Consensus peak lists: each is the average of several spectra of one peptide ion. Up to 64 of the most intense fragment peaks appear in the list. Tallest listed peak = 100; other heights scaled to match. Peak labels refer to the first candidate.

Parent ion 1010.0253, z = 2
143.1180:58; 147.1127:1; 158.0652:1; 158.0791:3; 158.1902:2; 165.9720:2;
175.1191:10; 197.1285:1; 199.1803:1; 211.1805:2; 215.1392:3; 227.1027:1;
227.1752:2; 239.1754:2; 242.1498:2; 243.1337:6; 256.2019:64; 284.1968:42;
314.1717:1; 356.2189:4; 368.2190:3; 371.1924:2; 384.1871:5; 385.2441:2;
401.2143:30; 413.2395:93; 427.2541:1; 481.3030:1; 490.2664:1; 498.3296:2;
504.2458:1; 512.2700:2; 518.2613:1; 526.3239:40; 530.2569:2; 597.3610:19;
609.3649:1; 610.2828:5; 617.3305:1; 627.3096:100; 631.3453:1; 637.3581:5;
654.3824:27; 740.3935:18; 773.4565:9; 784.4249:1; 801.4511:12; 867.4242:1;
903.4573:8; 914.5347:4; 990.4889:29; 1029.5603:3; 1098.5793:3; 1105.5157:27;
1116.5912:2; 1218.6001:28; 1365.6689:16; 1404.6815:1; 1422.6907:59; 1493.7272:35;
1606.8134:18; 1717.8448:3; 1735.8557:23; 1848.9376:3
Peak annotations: 175.1191 y1 +R, 401.2143 y3 +PE, 530.2569 y4 +E, 627.3096 y5 +P, 740.3935 y6 +I, 903.4573 y7 +Y, 990.4889 y8 +S, 1105.5157 y9 +D, 1218.6001 y10 +L, 1365.6689 y11 +F, 1422.6907 y12 +G, 1493.7272 y13 +A, 1606.8134 y14 +L, 1735.8557 y15 +E, 1848.9376 y16 +L, 284.1968 b2 +[Carbamidomethyl]-IL, 413.2395 b3 +E, 526.3239 b4 +L, 597.3610 b5 +A, 654.3824 b6 +G, 801.4511 b7 +F, 914.5347 b8 +L, 1029.5603 b9 +D, 1116.5912 b10 +S, 384.1871 y3-NH3, 610.2828 y5-NH3, 1404.6815 y12-H2O, 1717.8448 y15-H2O, 1098.5793 b10-H2O, 143.1180 a1, 256.2019 a2, 385.2441 a3, 498.3296 a4, 773.4565 a7, 215.1392 int. LE-CO, 227.1027 int. PE, 242.1498 int. LAG, 243.1337 int. LE, 314.1717 int. ELA, 356.2189 int. LEL, 371.1924 int. ELAG, 427.2541 int. LELA
Possible identities:
1. [Carbamidomethyl]-ILELAGFLDSYIPEPER: almost certain
PTMs: carbamidomethylation on the N-terminus
Formula: C93H143N21O29
Share of listed intensity explained: 96%
Order not fixed by the main ion series: P15-E16

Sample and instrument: The specimen is from Escherichia coli. Fragmentation | HCD.